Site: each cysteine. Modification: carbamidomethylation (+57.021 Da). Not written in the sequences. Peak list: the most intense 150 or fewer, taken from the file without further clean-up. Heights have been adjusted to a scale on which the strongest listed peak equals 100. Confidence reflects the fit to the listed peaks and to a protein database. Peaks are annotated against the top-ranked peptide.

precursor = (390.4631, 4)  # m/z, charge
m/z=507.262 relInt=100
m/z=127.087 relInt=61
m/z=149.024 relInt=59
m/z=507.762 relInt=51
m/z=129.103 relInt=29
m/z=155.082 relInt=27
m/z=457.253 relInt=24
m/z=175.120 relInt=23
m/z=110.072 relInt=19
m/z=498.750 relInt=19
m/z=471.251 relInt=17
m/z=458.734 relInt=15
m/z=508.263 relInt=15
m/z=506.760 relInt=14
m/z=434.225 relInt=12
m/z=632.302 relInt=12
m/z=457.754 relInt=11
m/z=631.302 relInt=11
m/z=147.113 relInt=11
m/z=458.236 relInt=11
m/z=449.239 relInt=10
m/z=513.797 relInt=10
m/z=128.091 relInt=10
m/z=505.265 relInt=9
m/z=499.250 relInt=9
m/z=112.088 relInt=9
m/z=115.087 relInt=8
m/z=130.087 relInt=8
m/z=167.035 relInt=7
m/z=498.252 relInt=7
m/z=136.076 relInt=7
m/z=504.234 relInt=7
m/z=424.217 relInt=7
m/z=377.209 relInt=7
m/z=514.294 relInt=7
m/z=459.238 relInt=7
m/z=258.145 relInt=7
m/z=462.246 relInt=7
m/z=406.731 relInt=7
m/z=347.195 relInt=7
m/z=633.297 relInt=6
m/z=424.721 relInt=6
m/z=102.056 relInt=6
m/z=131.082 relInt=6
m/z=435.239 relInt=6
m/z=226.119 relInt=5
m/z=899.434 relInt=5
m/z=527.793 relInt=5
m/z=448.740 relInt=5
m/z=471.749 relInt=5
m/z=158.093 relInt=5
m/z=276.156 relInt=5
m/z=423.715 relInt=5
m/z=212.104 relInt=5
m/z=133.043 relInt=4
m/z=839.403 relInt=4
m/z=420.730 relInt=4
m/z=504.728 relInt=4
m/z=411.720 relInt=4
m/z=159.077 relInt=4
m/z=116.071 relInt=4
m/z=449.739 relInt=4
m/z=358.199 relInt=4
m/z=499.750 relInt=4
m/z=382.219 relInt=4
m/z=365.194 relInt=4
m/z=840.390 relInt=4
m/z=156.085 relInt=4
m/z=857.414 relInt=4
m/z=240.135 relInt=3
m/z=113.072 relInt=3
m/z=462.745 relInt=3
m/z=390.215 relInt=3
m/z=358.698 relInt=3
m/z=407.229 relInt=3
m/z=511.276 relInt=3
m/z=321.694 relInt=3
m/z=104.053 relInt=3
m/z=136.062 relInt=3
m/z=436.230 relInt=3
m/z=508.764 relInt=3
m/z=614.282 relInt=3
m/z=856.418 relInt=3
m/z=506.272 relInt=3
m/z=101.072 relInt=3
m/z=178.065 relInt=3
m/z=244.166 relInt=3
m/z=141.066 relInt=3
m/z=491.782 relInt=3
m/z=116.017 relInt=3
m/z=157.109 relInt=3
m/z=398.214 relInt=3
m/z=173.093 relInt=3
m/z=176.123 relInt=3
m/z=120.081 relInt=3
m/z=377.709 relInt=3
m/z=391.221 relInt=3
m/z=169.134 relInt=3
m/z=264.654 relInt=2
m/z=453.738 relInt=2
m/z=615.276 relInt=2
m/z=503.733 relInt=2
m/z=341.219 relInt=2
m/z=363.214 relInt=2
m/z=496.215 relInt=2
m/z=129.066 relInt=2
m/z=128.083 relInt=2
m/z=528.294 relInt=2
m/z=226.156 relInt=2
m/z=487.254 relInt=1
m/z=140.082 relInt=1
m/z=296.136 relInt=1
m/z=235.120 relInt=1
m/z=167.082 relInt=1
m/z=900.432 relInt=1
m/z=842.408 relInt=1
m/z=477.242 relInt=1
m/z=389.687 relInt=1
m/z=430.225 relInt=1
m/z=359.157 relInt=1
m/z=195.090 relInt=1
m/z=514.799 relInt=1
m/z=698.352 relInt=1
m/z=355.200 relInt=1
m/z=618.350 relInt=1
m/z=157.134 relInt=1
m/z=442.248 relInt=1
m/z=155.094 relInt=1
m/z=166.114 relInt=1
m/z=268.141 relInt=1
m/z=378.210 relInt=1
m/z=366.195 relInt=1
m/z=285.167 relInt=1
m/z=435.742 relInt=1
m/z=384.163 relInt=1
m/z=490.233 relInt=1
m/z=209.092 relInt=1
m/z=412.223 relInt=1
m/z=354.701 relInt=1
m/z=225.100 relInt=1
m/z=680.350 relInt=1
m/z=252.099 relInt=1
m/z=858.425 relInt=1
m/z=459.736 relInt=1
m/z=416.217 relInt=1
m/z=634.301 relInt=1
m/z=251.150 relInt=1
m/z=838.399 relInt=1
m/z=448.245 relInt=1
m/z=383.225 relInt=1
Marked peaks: 147.113 (y1 +K); 276.156 (y2 +E); 347.195 (y3 +A); 434.225 (y4 +S); 505.265 (y5 +A); 618.350 (y6 +I); 285.167 (b2 +RQ); 264.654 (b4++ +SR); 377.209 (b6++ +PQ); 420.730 (b7++ +S); 471.251 (b8++ +T); 527.793 (b9++ +I); 129.103 (y1-H2O); 130.087 (y1-NH3); 258.145 (y2-H2O); 416.217 (y4-H2O); 487.254 (y5-H2O); 507.262 (y10-H2O++); 268.141 (b2-NH3); 511.276 (b4-NH3); 411.720 (b7-H2O++); 462.246 (b8-H2O++); 698.352 (b13-NH3++); 359.157 (int ASAE); 382.219 (int RPQ); 101.072 (imm Q); 102.056 (imm E); 112.088 (imm R-NH3); 377.709 (b6++ isotope); 378.210 (b6++ 2nd isotope); 383.225 (int RPQ isotope); 412.223 (b7-H2O++ isotope); 462.745 (b8-H2O++ isotope); 471.749 (b8++ isotope); 506.272 (y5 isotope); 507.762 (y10-H2O++ isotope); 508.263 (y10-H2O++ 2nd isotope); 508.764 (y10-H2O++ 3rd isotope); 528.294 (b9++ isotope)
Top hit: RQSRPQSTIASAEK
ID confidence: confident, 99%
Chemical formula: C63H111N23O23; Calculated mass: 1557.8223 Da; Protein's organism: Neurospora crassa; Precursor neutral mass: 1557.823 Da; Residues the ladder does not order: R1-Q2, S3-R4, P5-Q6

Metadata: Taxonomy: Neurospora crassa. Sample conditions: strain: FGSC 2489; genotype: wild type; medium: Vogel's salts, pre-grown on 2% sucrose; treatment: cellobiose; dose: 0.5%; time: 2 minute. Cleaved with trypsin. Instrument: Q Exactive.